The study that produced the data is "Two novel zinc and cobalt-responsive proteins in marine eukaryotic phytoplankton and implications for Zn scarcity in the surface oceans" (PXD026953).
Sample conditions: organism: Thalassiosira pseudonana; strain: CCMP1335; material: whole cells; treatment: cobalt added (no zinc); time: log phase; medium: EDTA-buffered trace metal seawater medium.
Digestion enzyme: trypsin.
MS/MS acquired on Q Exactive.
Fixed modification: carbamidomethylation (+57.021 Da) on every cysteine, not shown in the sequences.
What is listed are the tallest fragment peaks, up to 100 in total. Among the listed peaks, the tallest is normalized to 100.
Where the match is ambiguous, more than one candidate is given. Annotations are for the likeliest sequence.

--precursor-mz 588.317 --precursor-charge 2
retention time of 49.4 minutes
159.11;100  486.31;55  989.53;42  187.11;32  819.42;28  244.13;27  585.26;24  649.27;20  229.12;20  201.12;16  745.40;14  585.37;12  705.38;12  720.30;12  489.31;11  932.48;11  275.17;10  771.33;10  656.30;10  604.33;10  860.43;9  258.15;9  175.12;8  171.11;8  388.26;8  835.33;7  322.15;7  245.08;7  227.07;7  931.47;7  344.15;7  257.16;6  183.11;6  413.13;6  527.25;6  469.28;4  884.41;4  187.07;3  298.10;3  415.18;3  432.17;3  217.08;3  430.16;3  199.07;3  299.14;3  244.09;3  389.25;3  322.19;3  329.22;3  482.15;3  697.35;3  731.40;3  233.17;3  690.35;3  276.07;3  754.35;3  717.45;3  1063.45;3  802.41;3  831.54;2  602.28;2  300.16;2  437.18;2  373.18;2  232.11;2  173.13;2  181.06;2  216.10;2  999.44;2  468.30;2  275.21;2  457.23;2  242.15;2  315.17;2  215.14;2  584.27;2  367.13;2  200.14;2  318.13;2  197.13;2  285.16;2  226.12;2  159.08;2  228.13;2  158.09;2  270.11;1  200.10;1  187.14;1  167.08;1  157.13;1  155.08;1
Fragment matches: 275.17 [y2 +QK], 388.26 [y3 +L], 489.31 [y4 +T], 604.33 [y5 +D], 705.38 [y6 +T], 819.42 [y7 +N], 989.53 [y9 +GL], 187.11 [b2 +SV], 244.13 [b3 +G], 257.16 [y2-H2O], 226.12 [b3-H2O], 159.11 [a2], 285.16 [int(GLN)], 432.17 [int(NTDT)]
Top hit: SVGLNTDTLQK (99%)
Modifications: none
Monoisotopic mass: 1174.6194 Da
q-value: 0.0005
Protein: Uncharacterized protein (THAPSDRAFT_11760, B8CFH0)
Protein positions: 367-377
Observed mass: 1174.619 Da
Probably co-isolated: EDADCVPTLR (2+), giving 175.12 [y1], 245.08 [b2], 389.25 [y3], 486.31 [y4], 585.37 [y5], 745.40 [y6], 860.43 [y7], 931.47 [y8]